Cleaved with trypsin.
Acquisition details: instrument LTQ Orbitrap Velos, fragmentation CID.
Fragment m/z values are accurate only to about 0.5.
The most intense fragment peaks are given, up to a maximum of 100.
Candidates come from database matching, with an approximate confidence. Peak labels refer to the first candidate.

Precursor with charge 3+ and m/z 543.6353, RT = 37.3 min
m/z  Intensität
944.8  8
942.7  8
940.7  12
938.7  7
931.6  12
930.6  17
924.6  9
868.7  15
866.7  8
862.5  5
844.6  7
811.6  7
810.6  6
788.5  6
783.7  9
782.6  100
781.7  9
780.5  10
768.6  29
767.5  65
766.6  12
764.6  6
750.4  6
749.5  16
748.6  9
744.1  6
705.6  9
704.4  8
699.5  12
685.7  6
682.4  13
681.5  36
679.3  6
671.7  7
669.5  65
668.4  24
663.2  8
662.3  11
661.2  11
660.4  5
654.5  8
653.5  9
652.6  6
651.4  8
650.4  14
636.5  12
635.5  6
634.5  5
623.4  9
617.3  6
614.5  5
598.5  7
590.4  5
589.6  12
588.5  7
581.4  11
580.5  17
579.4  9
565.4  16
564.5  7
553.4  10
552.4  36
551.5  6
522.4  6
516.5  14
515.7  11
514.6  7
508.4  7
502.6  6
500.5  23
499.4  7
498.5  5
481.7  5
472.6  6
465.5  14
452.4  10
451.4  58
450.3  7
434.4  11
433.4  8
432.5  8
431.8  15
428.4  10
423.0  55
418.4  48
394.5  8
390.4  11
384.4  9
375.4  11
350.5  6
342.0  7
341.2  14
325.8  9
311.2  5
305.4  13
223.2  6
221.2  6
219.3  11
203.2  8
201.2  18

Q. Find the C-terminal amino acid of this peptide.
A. K, that is, lysine.

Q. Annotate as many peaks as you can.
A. 451.4 y1; 552.4 y2; 699.5 y3; 862.5 y4; 431.8 y4^2+; 598.5 y7^2+; 668.4 b3; 767.5 b4; 384.4 b4^2+; 930.6 b5; 433.4 y1-H2O; 681.5 y3-H2O; 423.0 y4-H2O^2+; 650.4 b3-H2O; 749.5 b4-H2O; 375.4 b4-H2O^2+; 452.4 y1 isotope; 750.4 b4-H2O isotope; 768.6 b4 isotope; 931.6 b5 isotope

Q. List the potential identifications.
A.
* (+304.21)-EFSVYM(+15.99)TK(+304.21): 90%

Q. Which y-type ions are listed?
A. y1, y2, y3, y4 and y7.